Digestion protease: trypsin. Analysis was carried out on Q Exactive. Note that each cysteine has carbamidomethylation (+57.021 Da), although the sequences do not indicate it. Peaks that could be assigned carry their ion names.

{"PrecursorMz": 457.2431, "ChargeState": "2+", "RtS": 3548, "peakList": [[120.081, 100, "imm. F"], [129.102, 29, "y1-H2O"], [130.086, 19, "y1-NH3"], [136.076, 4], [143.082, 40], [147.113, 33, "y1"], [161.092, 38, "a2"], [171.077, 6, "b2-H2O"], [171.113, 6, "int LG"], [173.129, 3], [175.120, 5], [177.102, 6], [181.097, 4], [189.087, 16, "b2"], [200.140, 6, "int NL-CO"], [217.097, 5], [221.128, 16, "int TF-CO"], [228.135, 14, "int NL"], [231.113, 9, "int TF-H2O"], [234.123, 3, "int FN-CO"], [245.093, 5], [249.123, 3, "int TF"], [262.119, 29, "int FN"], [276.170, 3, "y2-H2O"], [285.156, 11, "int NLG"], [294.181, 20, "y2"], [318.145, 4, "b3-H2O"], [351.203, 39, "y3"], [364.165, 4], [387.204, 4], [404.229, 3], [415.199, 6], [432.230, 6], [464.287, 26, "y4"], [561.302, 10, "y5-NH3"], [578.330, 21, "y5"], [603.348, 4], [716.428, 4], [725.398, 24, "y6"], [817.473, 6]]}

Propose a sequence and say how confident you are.
STFNLGFK (0.99)

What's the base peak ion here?
m/z 120.081 = imm. F; the immonium ion of phenylalanine.

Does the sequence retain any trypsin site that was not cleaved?
Count: 0.

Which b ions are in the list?
b2.

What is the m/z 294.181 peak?
The peak at m/z 294.181 is y2: the last 2 residues (FK), charge 1+.